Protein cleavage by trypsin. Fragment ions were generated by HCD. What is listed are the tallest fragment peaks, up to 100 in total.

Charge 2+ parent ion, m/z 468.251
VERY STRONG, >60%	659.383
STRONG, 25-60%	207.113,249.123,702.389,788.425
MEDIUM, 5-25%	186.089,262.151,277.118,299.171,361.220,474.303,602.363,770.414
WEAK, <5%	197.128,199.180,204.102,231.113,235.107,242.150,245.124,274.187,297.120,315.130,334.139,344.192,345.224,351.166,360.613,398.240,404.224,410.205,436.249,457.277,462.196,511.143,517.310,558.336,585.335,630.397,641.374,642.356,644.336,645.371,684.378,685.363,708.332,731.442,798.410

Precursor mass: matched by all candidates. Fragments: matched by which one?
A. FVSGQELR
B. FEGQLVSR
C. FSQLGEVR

Answer: B

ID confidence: secure
Interpreted peaks:
mz,ion
659.383,y6
249.123,a2
788.425,y7
474.303,y4
277.118,b2
361.220,y3
262.151,y2
299.171,int GQL
186.089,int GQ
770.414,y7-H2O
602.363,y5
642.356,y6-NH3
297.120,int EGQ-H2O
245.124,y2-NH3
334.139,b3
315.130,int EGQ
457.277,y4-NH3
641.374,y6-H2O
585.335,y5-NH3
344.192,y3-NH3
462.196,b4
398.240,int GQLV
242.150,int QL
Probable second peptide in the scan: SFGSNVAVR, 2+, precursor 468.75. Ions: b2 235.107, y2 274.187, y3 345.224, y5 558.336, y6 645.371, y7 702.389